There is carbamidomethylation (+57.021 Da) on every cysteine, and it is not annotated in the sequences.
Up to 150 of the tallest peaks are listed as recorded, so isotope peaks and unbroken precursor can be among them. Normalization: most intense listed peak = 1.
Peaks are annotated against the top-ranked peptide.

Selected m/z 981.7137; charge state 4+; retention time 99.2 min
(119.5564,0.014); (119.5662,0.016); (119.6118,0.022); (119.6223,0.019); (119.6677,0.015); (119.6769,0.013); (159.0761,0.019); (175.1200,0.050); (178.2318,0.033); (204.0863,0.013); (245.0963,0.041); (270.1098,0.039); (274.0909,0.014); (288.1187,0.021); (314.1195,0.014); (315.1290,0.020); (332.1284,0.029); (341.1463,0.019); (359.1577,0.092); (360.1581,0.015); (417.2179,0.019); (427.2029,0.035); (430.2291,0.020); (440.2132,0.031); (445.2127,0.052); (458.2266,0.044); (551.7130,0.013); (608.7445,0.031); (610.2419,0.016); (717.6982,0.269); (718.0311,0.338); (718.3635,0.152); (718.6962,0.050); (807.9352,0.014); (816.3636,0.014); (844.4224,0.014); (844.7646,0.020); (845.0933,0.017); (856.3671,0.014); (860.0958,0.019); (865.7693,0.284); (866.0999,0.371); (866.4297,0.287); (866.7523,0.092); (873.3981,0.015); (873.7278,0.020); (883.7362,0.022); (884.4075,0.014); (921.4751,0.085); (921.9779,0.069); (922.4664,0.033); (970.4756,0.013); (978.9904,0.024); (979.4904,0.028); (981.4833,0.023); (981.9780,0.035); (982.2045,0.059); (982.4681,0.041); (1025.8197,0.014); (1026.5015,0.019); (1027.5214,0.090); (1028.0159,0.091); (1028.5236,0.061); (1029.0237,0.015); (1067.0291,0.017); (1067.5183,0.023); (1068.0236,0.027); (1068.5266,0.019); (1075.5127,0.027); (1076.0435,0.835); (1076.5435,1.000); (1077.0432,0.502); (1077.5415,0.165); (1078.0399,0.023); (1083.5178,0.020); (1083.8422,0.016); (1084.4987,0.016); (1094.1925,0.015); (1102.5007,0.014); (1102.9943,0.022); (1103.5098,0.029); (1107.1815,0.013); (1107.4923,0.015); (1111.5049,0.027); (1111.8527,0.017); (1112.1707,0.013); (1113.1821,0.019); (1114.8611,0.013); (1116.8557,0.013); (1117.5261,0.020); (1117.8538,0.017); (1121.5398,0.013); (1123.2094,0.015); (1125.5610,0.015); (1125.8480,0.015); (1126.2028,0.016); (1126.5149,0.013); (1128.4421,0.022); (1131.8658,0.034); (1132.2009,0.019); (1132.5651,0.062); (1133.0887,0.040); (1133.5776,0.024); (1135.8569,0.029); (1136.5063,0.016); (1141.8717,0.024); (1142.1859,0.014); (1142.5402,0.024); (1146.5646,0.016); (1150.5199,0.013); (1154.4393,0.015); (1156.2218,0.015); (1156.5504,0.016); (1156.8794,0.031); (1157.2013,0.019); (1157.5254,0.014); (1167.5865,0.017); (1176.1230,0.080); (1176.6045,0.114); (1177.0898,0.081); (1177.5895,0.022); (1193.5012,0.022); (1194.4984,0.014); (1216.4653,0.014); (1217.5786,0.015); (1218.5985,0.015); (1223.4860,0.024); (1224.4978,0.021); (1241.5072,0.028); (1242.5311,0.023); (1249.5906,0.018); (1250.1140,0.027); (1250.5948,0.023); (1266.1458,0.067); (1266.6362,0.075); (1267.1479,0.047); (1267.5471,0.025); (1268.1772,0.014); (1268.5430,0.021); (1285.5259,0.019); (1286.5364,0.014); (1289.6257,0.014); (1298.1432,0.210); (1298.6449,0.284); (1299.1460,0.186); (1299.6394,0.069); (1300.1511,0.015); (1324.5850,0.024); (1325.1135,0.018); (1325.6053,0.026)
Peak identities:
ion	m/z
y1 +R	175.12
y14++	921.48
y15++ +D	978.99
y16++ +P	1027.52
y17++ +P	1076.04
y17+++	717.70
y18++ +L	1132.57
y19++ +S	1176.12
y21++ +PM(+15.99)	1298.14
y21+++	865.77
y29+++	1156.22
y33+++	1289.63
b2 +GT	159.08
b3 +E	288.12
b4 +A	359.16
b5 +V	458.23
b12	1216.47
y15-NH3++	970.48
y17-H2O++	1067.03
y19-NH3++	1167.59
y21-CH4SO++	1266.15
b3-H2O	270.11
b4-H2O	341.15
b5-H2O	440.21
a5	430.23
internal PM(+15.99)	245.10
internal PM(+15.99)S-H2O	314.12
internal PM(+15.99)S	332.13
internal IPM(+15.99)S	445.21
b4 isotope	360.16
y17+++ isotope	718.03
y17+++ 2nd isotope	718.36
y17+++ 3rd isotope	718.70
y21+++ isotope	866.10
y21+++ 2nd isotope	866.43
y14++ isotope	921.98
y15++ isotope	979.49
y16++ isotope	1028.02
y16++ 2nd isotope	1028.52
y16++ 3rd isotope	1029.02
y17++ isotope	1076.54
y17++ 2nd isotope	1077.04
y17++ 3rd isotope	1077.54
y29+++ isotope	1156.55
y29+++ 2nd isotope	1156.88
y21++ isotope	1298.64
y21++ 2nd isotope	1299.15
y21++ 3rd isotope	1299.64
Likeliest peptide: GTEAVGSTFLEAIPM(+15.99)SLPPDVEFNRPFLCILYDR with an iron(III) ion in place of three protons (+52.911 Da); the site is not settled (confidence 40%)
Precursor neutral mass: 3922.826 Da

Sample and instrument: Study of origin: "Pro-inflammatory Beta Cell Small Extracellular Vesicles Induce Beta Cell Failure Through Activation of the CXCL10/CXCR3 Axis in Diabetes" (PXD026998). Source species: Mus musculus. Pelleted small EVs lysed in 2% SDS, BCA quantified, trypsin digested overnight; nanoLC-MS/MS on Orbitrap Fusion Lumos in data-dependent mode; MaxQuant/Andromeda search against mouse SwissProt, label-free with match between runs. Experimental condition: strain: MIN6; material: small extracellular vesicles from beta cells. The protein sample was treated with trypsin for digestion. Acquisition details: instrument Orbitrap Fusion Lumos, fragmentation HCD.